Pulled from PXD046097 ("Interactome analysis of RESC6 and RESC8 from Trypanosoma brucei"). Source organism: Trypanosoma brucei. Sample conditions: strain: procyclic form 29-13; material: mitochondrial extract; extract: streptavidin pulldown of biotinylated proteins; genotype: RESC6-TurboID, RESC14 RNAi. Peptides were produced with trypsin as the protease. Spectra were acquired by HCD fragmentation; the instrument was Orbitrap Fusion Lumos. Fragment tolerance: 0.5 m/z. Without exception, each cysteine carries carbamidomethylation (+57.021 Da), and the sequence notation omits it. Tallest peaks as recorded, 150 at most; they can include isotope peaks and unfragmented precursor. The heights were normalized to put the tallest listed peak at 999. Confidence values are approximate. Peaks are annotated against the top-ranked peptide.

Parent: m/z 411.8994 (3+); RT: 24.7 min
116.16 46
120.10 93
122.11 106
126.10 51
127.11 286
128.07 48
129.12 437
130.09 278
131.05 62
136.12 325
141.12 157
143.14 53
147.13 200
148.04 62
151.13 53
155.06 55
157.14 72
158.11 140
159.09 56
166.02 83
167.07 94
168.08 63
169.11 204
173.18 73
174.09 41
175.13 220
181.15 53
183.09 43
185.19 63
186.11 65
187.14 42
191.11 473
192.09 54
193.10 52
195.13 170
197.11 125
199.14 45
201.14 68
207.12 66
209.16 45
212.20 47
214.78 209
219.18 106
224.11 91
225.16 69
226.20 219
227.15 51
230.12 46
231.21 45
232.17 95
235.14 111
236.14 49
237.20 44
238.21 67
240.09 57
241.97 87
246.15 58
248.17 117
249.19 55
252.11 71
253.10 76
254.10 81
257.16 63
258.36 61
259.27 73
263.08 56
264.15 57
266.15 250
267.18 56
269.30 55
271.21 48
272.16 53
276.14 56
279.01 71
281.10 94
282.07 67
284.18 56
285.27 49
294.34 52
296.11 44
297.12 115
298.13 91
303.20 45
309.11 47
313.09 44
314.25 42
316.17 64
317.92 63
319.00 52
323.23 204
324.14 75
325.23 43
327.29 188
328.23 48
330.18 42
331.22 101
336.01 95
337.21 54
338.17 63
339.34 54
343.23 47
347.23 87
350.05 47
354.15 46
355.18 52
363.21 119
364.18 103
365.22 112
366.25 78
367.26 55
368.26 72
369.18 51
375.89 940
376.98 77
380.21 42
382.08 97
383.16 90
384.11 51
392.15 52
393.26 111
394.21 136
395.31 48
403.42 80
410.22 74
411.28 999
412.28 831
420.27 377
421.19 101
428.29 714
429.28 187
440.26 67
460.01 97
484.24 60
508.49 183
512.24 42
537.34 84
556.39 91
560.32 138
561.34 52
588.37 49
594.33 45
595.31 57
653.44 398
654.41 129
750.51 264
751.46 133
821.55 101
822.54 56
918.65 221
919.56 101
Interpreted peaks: y7^2 375.89; y4 428.29; a2 191.11; y6 653.44; y7 750.51; y9 918.65; y1 175.13; y4^2 214.78; y6^2 327.29; y4+i 429.28; y10^2 508.49; y1-17 158.11; y7+i 751.46; y6+i 654.41; b2 219.18; y3 331.22; y9+i 919.56; y8 821.55; y9^2 460.01; y2 232.17; a1 120.10; y5 556.39; b2-18 201.14; b3 316.17; b5 484.24; y8+i 822.54
Sequence: M(ox)APPAPPKPVGR
Match confidence: 99%
Mods: oxidation on M1 | Precursor error: +5.2 ppm | Share of listed intensity explained: 31% | Cleavages seen: 10 of 11 | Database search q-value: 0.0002 | Species: Trypanosoma brucei | Order not fixed by the main ion series: M1-A2